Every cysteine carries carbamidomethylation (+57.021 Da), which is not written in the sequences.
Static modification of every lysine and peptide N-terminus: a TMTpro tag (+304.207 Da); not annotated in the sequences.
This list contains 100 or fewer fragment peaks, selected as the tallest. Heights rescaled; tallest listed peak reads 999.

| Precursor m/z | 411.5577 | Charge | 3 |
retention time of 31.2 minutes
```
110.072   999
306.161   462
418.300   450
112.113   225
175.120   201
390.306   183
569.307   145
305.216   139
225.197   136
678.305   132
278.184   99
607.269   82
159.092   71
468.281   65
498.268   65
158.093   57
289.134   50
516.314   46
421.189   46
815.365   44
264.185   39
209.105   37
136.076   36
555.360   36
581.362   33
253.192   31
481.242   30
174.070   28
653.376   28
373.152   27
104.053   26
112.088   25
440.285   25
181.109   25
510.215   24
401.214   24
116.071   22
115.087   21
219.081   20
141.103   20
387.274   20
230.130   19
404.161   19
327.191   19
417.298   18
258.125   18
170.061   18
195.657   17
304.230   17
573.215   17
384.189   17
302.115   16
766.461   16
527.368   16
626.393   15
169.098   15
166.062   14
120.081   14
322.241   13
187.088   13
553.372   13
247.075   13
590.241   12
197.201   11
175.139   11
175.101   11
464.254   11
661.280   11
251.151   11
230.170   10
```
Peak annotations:
175.120	y1
306.161	y2
421.189	y3
607.269	y4
678.305	y5
815.365	y6
418.300	b1
555.360	b2
278.184	b2(2+)
626.393	b3
464.254	b5(2+)
158.093	y1-17
289.134	y2-17
404.161	y3-17
590.241	y4-17
661.280	y5-17
390.306	a1
527.368	a2
181.109	internal HA-28
209.105	internal HA
219.081	internal DM-28
230.130	internal AW-28
247.075	internal DM
258.125	internal AW
302.115	internal WD
373.152	internal AWD
510.215	internal HAWD
104.053	M immonium
110.072	H immonium
112.088	R-17 immonium
159.092	W immonium
305.216	whole tag
Sequences that fit:
1. IHAWDMR - almost certain
Mods: only the fixed ones
Monoisotopic mass: 1231.6457 Da
Matched intensity: 72%
Organism: Mus musculus
Neutral mass: 1231.651 Da

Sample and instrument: The sample was sourced from Mus musculus. Cleavage enzyme: trypsin. Which instrument? Orbitrap Fusion Lumos.